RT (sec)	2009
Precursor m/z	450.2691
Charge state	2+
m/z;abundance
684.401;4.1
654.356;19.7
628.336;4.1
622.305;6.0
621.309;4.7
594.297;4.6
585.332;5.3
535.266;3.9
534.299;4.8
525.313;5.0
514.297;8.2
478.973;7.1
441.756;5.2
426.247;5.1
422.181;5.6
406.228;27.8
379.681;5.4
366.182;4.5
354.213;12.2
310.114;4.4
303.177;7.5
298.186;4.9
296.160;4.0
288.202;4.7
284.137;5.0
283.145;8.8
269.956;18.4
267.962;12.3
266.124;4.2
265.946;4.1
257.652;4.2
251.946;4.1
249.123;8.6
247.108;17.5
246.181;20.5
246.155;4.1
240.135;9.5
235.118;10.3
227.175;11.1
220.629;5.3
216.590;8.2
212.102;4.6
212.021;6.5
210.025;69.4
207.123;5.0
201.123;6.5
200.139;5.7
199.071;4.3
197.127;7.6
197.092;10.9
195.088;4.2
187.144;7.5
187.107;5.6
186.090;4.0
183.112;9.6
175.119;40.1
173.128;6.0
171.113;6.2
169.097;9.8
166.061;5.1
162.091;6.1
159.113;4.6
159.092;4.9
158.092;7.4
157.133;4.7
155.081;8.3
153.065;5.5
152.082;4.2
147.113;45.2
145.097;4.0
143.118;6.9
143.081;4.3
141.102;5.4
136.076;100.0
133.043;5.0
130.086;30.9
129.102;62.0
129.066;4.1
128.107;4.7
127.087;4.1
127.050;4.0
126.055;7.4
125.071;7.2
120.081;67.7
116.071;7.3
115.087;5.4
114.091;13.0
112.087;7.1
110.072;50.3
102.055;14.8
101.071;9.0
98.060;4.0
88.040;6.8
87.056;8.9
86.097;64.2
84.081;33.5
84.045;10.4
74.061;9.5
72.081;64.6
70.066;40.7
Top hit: (+42.01)-RVQVEVK
Est. probability: 0.50
Neutral mass: 898.524 Da
Assignments: 72.08 = imm(V), 84.05 = imm(E-H2O), 84.08 = imm(K-NH3), 101.07 = imm(Q), 102.06 = imm(E), 112.09 = imm(R-NH3), 129.10 = y1-H2O, 130.09 = y1-NH3, 147.11 = y1, 246.18 = y2, 298.19 = b2, 426.25 = b3, 441.76 = p-NH3(2+), 525.31 = b4, 654.36 = b5

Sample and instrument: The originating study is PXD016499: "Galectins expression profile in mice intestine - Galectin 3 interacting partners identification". The material is from Mus musculus. Experimental condition: strain: C57BL/6; material: jejunum enterocytes. Digestion was done with trypsin. Fragmentation by HCD.